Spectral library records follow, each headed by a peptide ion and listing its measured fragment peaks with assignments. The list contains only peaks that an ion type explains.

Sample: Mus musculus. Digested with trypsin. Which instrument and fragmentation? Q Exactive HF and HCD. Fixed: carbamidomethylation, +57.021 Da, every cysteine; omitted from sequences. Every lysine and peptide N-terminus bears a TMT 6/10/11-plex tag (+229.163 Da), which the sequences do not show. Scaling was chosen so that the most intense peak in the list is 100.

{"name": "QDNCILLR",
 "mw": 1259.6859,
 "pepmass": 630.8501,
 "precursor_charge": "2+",
 "peak_mz": [133.043, 158.093, 175.119, 230.170, 271.177, 288.202, 330.234, 358.228, 388.165, 401.287, 473.256, 587.300, 719.334, 747.330, 771.420, 788.445, 832.420, 860.413, 973.498],
 "height": [6, 9, 40, 100, 5, 6, 5, 8, 6, 4, 13, 10, 10, 25, 4, 15, 6, 10, 6],
 "annotation": ["imm. C(cam)", "y1-NH3", "y1", "whole tag", "y2-NH3", "y2", "a1", "b1", "internal NCI", "y3", "b2", "b3", "a4", "b4", "y6-NH3", "y6", "a5", "b5", "b6"]}
P(correct): 0.99

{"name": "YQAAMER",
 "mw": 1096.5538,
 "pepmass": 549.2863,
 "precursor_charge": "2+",
 "peak_mz": [136.076, 158.093, 175.119, 230.171, 271.140, 365.239, 393.234, 435.203, 493.298, 506.239, 521.292, 564.334, 577.276, 592.330, 635.372, 663.367, 705.335, 794.406],
 "height": [16, 19, 100, 77, 6, 11, 16, 3, 3, 5, 34, 4, 4, 38, 5, 39, 4, 11],
 "annotation": ["imm. Y", "y1-NH3", "y1", "whole tag", "internal QAA", "a1", "b1", "y3", "a2", "y4", "b2", "a3", "y5", "b3", "a4", "b4", "y6", "b5"]}
P(correct): 0.99

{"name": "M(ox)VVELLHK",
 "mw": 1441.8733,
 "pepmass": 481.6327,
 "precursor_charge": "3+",
 "peak_mz": [230.170, 257.171, 358.265, 359.249, 376.276, 377.206, 412.276, 476.274, 511.345, 513.335, 575.343, 626.421, 640.387, 704.386, 739.500, 753.471, 817.469],
 "height": [67, 24, 17, 3, 100, 18, 18, 19, 23, 57, 12, 11, 68, 24, 4, 22, 5],
 "annotation": ["whole tag", "y2 2+", "y1-H2O", "y1-NH3", "y1", "b1", "b2-CH4SO", "b2", "b3-CH4SO", "y2", "b3", "y3", "b4-CH4SO", "b4", "y4", "b5-CH4SO", "b5"]}
P(correct): 0.99

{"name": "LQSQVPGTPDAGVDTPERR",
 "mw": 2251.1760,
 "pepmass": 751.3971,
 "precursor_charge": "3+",
 "peak_mz": [155.082, 159.077, 166.114, 175.119, 185.092, 213.087, 216.098, 228.135, 230.170, 238.119, 256.129, 284.124, 314.194, 315.259, 329.685, 331.220, 343.254, 468.209, 471.313, 500.763, 540.289, 540.334, 555.242, 557.316, 558.345, 606.802, 641.336, 658.362, 658.410, 668.394, 686.404, 757.478, 773.389, 785.473, 939.547, 983.490, 1040.594],
 "height": [24, 4, 4, 54, 4, 15, 7, 8, 94, 4, 14, 9, 8, 12, 18, 15, 22, 7, 31, 10, 4, 9, 6, 9, 21, 9, 11, 8, 27, 11, 100, 15, 4, 45, 7, 7, 4],
 "annotation": ["internal PG", "internal GT", "y2 2+", "y1", "internal PD-CO", "internal PD", "internal QS", "internal QV", "whole tag", "internal PGT-H2O", "internal PGT", "internal PDA", "y2-NH3", "a1", "y5 2+", "y2", "b1", "internal PGTPD", "b2", "y9 2+", "y4-NH3", "b3-H2O", "internal PDAGVD", "y4", "b3", "y11 2+", "y5-NH3", "y5", "a4", "b4-H2O", "b4", "a5", "y6", "b5", "b7", "y9-NH3", "b8"]}
P(correct): 0.99

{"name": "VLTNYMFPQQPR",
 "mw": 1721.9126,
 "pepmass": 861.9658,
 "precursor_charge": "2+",
 "peak_mz": [120.081, 136.076, 158.093, 175.119, 198.124, 226.119, 230.170, 255.145, 257.125, 272.172, 278.114, 301.244, 329.238, 354.177, 379.161, 383.204, 400.230, 409.154, 414.327, 442.323, 501.246, 543.371, 608.316, 625.342, 629.419, 639.403, 657.414, 772.410, 792.482, 820.477, 903.450, 951.518, 1066.515, 1098.585, 1180.557, 1281.605, 1394.688],
 "height": [13, 10, 8, 12, 4, 34, 100, 17, 4, 21, 5, 45, 50, 31, 7, 4, 5, 4, 4, 21, 4, 9, 12, 16, 4, 4, 23, 8, 11, 23, 6, 19, 6, 7, 5, 9, 14],
 "annotation": ["imm. F", "imm. Y", "y1-NH3", "y1", "internal PQ-CO", "internal PQ", "whole tag", "y2-NH3", "internal QQ", "y2", "internal NY", "a1", "b1", "internal PQQ", "internal TNY", "y3-NH3", "y3", "internal NYM", "a2", "b2", "internal FPQQ", "b3", "y5-NH3", "y5", "a4", "b4-H2O", "b4", "y6", "a5", "b5", "y7", "b6", "y8", "b7", "y9", "y10", "y11"]}
P(correct): 0.99